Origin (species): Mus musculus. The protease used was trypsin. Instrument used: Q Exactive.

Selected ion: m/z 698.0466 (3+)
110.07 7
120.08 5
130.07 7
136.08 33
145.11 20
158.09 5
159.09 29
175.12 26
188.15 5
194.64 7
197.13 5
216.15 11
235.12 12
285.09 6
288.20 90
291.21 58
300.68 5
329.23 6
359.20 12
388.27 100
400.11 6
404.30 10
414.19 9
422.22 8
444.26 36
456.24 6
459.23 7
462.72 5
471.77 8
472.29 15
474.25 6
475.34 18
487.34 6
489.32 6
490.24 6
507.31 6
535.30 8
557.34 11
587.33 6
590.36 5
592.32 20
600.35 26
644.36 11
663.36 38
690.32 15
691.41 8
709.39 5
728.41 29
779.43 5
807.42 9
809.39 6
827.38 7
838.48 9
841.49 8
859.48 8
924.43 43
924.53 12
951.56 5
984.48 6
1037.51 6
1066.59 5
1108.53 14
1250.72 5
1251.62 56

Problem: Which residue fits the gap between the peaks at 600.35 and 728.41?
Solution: The two peaks differ by 128.06; this matches glutamine (Q), residue mass 128.06.

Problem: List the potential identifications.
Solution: (+144.10)-VDLQQITIIPHAEWER
Estimated confidence: 99%

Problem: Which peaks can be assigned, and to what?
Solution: 924.43 = y7 | 159.09 = imm. W | 728.41 = b5 | 175.12 = y1 | 600.35 = b4 | 145.11 = tag ion | 472.29 = b3 | 690.32 = y5 | 924.53 = b7-H2O | 359.20 = b2 | 414.19 = y6++ | 841.49 = b6 | 110.07 = imm. H | 827.38 = y6 | 490.24 = y3 | 1037.51 = y8 | 158.09 = y1-NH3 | 462.72 = y7++

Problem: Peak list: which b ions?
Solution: b2, b3, b4, b5 and b6.